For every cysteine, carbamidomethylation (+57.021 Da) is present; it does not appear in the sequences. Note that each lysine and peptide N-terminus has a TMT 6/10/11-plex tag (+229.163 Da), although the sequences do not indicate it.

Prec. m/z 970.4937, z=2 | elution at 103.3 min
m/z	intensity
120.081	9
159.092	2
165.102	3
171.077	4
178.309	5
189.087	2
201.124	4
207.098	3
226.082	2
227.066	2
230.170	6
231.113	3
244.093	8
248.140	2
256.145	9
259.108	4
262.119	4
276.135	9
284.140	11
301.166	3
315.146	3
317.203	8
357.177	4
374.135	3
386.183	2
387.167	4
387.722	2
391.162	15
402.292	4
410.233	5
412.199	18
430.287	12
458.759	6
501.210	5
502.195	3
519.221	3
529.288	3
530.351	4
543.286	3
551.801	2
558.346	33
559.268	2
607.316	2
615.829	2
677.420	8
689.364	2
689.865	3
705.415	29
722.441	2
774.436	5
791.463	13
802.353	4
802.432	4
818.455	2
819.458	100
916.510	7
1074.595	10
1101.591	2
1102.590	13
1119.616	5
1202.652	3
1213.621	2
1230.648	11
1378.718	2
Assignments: 120.081 = F immonium, 159.092 = W immonium, 189.087 = y2-H2O, 201.124 = int. LS, 207.098 = y2, 230.170 = intact tag, 244.093 = int. QD, 248.140 = int. QF-CO, 256.145 = int. PW-CO, 262.119 = int. FN, 276.135 = int. QF, 284.140 = int. PW, 315.146 = int. WQ, 317.203 = b1, 357.177 = int. QDL, 391.162 = int. FQD, 402.292 = a2, 412.199 = int. PWQ, 430.287 = b2, 519.221 = int. QFQD, 530.351 = a3, 558.346 = b3, 559.268 = int. PWQF, 677.420 = a4, 705.415 = b4, 791.463 = a5, 802.353 = int. PWQFQD, 802.432 = b5-NH3, 819.458 = b5, 916.510 = b6, 1074.595 = a7, 1102.590 = b7, 1202.652 = a8, 1213.621 = b8-NH3, 1230.648 = b8
Call: SIQFNPWQFQDLST (99%)
Formula: C87[13C]4H131N20[15N]O26 | Calculated monoisotopic mass: 1938.9679 Da | Error: +2.6 ppm | Matched intensity: 81% | Cleavages seen: 9 of 13 | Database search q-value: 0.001 | Protein: Oxysterol-binding protein-related protein 3B (ORP3B, Q9SR33) | Organism: Arabidopsis thaliana | Observed mass: 1938.973 Da

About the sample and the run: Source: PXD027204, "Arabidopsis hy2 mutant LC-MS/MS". The sample derives from Arabidopsis thaliana. Sample details: strain: Col-4; material: seedlings; genotype: wild type; medium: half-strength Murashige and Skoog, 1% sucrose, agar; fraction: 5. Digestion protease: trypsin. Mass spectrometer: Orbitrap Fusion Lumos. Fragmentation method: HCD.